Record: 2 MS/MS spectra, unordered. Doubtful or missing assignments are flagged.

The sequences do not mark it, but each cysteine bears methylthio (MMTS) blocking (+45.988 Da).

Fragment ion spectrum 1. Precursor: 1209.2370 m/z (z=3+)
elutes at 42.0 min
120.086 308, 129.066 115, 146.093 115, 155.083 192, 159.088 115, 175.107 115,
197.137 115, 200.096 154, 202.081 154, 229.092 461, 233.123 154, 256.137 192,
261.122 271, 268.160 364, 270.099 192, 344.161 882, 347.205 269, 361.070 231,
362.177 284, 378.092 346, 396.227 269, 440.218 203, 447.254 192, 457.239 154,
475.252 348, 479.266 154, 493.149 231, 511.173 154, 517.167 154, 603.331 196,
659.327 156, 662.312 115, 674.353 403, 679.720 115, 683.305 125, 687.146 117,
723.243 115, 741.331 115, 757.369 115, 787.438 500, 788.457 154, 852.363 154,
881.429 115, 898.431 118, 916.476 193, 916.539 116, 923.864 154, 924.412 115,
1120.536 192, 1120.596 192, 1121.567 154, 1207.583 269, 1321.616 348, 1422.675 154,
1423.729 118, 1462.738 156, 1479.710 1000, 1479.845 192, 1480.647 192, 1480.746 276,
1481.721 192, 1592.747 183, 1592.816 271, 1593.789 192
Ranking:
1) NNCPYTIWPGIQTGANGAQLGTNSGFELAQQATR picked at isotope +1: tentative
2) NNCPYTIWPGIQTGAN[+0.9840]GAQLGTNSGFELAQQATR: tentative
Organism: Corchorus olitorius
Observed mass: 3624.689 Da (M+1 peak)
Fragment annotation, assuming the first:
120.086 308 <n/a>, 129.066 115 <n/a>, 146.093 115 <n/a>, 155.083 192 <n/a>, 159.088 115 <Imm-W>, 175.107 115 <n/a>,
197.137 115 <n/a>, 200.096 154 <n/a>, 202.081 154 <n/a>, 229.092 461 <b2>, 233.123 154 <n/a>, 256.137 192 <n/a>,
261.122 271 <n/a>, 268.160 364 <int. PGI>, 270.099 192 <n/a>, 344.161 882 <n/a>, 347.205 269 <y3>, 361.070 231 <b3-NH3>,
362.177 284 <n/a>, 378.092 346 <b3>, 396.227 269 <int. PGIQ>, 440.218 203 <n/a>, 447.254 192 <n/a>, 457.239 154 <y4-H2O>,
475.252 348 <y4>, 479.266 154 <n/a>, 493.149 231 <n/a>, 511.173 154 <int. CPYT>, 517.167 154 <n/a>, 603.331 196 <y5>,
659.327 156 <n/a>, 662.312 115 <n/a>, 674.353 403 <y6>, 679.720 115 <n/a>, 683.305 125 <n/a>, 687.146 117 <n/a>,
723.243 115 <n/a>, 741.331 115 <n/a>, 757.369 115 <n/a>, 787.438 500 <y7>, 788.457 154 <n/a>, 852.363 154 <b7>,
881.429 115 <n/a>, 898.431 118 <n/a>, 916.476 193 <y8>, 916.539 116 <n/a>, 923.864 154 <n/a>, 924.412 115 <n/a>,
1120.536 192 <n/a>, 1120.596 192 <y10>, 1121.567 154 <n/a>, 1207.583 269 <y11>, 1321.616 348 <y12>, 1422.675 154 <y13>,
1423.729 118 <n/a>, 1462.738 156 <y14-NH3>, 1479.710 1000 <y14>, 1479.845 192 <n/a>, 1480.647 192 <n/a>, 1480.746 276 <n/a>,
1481.721 192 <n/a>, 1592.747 183 <n/a>, 1592.816 271 <y15>, 1593.789 192 <n/a>

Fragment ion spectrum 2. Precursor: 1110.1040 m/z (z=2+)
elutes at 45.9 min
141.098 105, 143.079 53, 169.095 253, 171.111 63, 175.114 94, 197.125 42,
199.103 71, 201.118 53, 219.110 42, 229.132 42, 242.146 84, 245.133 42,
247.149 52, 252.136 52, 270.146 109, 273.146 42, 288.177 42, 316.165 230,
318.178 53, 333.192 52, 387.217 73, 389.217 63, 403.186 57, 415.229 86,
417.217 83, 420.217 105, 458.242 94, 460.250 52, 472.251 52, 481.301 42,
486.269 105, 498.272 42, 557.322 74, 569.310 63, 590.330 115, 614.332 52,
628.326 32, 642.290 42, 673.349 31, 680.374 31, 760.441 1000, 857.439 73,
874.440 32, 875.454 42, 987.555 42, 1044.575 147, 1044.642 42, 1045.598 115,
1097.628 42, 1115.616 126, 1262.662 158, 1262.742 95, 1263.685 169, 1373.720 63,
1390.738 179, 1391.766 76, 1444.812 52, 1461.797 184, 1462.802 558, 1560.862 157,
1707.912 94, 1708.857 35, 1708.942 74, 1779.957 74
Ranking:
1) AAVTPAFVAQFAGLNGLGLSSAR picked at isotope +1: firm
Organism: Corchorus olitorius
Observed mass: 2218.193 Da (M+1 peak)
Fragment annotation:
141.098 105 <int. PA-CO>, 143.079 53 <b2>, 169.095 253 <int. PA>, 171.111 63 <int. AV>, 175.114 94 <y1>, 197.125 42 <n/a>,
199.103 71 <int. TP>, 201.118 53 <n/a>, 219.110 42 <int. AF>, 229.132 42 <y2-NH3>, 242.146 84 <b3>, 245.133 42 <n/a>,
247.149 52 <n/a>, 252.136 52 <int. TPA-H2O>, 270.146 109 <int. TPA>, 273.146 42 <n/a>, 288.177 42 <n/a>, 316.165 230 <y3-NH3>,
318.178 53 <int. AFV>, 333.192 52 <y3>, 387.217 73 <n/a>, 389.217 63 <int. AFVA>, 403.186 57 <y4-NH3>, 415.229 86 <int. PAFV>,
417.217 83 <int. TPAF>, 420.217 105 <y4>, 458.242 94 <n/a>, 460.250 52 <n/a>, 472.251 52 <n/a>, 481.301 42 <n/a>,
486.269 105 <int. PAFVA>, 498.272 42 <n/a>, 557.322 74 <n/a>, 569.310 63 <n/a>, 590.330 115 <y6>, 614.332 52 <int. PAFVAQ>,
628.326 32 <n/a>, 642.290 42 <n/a>, 673.349 31 <n/a>, 680.374 31 <n/a>, 760.441 1000 <y8>, 857.439 73 <y9-NH3>,
874.440 32 <y9>, 875.454 42 <y9+i>, 987.555 42 <y10>, 1044.575 147 <y11>, 1044.642 42 <n/a>, 1045.598 115 <n/a>,
1097.628 42 <y12-H2O>, 1115.616 126 <y12>, 1262.662 158 <y13>, 1262.742 95 <n/a>, 1263.685 169 <y13+i>, 1373.720 63 <y14-NH3>,
1390.738 179 <y14>, 1391.766 76 <n/a>, 1444.812 52 <n/a>, 1461.797 184 <y15>, 1462.802 558 <y15+i>, 1560.862 157 <y16>,
1707.912 94 <y17>, 1708.857 35 <n/a>, 1708.942 74 <y17+i>, 1779.957 74 <n/a>

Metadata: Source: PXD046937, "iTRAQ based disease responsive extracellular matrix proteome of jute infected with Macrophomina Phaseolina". The sample material stems from Corchorus olitorius. The study asks how the extracellular matrix (cell wall) proteome of jute seedlings changes over time after infection with the stem rot fungus Macrophomina phaseolina. An uninfected control and samples taken at 24, 48 and 96 hours post infection were labelled with iTRAQ 4-plex, pooled, split by SCX into eight fractions and analysed by LC-MS/MS, with four biological replicates described. The sample: run type: fraction series; material: seedling extracellular matrix; extract: CaCl2-extracted cell wall proteins; itraq mix: uninfected control (114), Macrophomina phaseolina infected 24 h (115), 48 h (116), 96 h (117); fraction: SCX fraction 8. The protein sample was treated with trypsin for digestion. These spectra were measured on TripleTOF 6600.